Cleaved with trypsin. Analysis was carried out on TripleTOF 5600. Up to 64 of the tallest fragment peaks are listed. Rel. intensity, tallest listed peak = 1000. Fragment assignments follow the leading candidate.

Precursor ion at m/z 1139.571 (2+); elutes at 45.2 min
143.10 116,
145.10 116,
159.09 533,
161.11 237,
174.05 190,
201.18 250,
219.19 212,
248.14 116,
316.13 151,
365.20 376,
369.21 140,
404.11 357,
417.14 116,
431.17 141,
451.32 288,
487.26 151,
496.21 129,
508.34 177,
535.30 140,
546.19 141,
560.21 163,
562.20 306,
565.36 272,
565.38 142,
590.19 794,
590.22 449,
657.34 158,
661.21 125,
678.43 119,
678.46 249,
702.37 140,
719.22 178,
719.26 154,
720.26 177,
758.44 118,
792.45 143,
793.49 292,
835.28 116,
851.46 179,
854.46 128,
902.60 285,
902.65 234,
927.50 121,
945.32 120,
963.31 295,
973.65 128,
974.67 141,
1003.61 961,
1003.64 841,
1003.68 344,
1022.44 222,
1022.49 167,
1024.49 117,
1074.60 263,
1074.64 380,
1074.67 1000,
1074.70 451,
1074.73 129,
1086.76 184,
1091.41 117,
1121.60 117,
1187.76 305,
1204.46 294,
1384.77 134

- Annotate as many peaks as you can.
  1003.61 is y6; 590.19 is b4; 159.09 is immonium W; 1074.64 is y7; 404.11 is b3; 963.31 is b7; 1204.46 is b9; 793.49 is y4; 451.32 is y1; 565.36 is y2; 174.05 is b1; 719.22 is b5; 678.43 is y3

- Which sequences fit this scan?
  * (+42.01)-MDDWEDEQIAPIDLNK(+304.21) (firm)